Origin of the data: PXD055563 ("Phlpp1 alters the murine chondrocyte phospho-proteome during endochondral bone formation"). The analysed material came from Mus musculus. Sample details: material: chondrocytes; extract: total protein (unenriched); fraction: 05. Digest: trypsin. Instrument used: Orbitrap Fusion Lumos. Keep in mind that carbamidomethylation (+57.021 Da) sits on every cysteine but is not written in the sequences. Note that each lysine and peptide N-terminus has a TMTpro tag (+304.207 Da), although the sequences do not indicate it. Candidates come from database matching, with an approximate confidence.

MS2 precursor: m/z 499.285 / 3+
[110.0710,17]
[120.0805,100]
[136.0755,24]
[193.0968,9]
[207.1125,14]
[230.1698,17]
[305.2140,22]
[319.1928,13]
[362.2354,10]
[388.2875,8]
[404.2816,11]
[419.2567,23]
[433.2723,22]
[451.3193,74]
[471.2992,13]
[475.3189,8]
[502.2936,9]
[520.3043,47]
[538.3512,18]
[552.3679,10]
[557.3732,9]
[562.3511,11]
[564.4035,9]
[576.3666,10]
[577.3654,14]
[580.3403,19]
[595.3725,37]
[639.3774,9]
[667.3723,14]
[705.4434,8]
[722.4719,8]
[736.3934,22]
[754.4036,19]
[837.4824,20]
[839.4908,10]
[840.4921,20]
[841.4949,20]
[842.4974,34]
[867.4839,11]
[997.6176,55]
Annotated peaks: {"451.3193": "y1 +K", "538.3512": "y2 +S", "595.3725": "y3 +G", "419.2567": "b1 +N", "520.3043": "b2 +T", "667.3723": "b3 +F", "754.4036": "b4 +S", "577.3654": "y3-H2O", "502.2936": "b2-H2O", "736.3934": "b4-H2O", "639.3774": "a3", "120.0805": "imm(F)", "305.2140": "whole tag"}
Suggested sequence: NTFSFGSK
Reliability: 99%
Formula: C56[13C]14H108N12[15N]4O19
Protein: E3 SUMO-protein ligase RanBP2 (Ranbp2, Q9ERU9)
Neutral mass: 1494.833 Da
Order not shown by the fragments: none